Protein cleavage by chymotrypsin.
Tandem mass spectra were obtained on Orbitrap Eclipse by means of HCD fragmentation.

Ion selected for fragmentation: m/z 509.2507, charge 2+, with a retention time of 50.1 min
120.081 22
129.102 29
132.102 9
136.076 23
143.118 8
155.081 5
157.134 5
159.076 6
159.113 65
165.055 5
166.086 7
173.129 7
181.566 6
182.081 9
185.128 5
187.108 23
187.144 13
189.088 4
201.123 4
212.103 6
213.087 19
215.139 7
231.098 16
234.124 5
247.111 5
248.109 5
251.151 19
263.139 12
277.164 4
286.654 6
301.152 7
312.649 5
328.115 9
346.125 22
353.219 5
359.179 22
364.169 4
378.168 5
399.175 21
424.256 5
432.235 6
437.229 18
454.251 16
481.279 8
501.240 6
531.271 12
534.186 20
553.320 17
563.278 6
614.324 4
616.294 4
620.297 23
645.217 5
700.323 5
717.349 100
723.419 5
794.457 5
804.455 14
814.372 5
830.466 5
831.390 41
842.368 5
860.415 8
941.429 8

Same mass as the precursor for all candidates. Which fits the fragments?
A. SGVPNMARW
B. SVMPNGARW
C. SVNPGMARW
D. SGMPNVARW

C, SVNPGMARW.

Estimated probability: 0.99
Annotated peaks: 159.11 = a2, 187.11 = b2, 301.15 = b3, 359.18 = y6^2, 432.24 = y3, 563.28 = y4, 620.30 = y5, 700.32 = y6-17, 717.35 = y6, 814.37 = y7-17, 831.39 = y7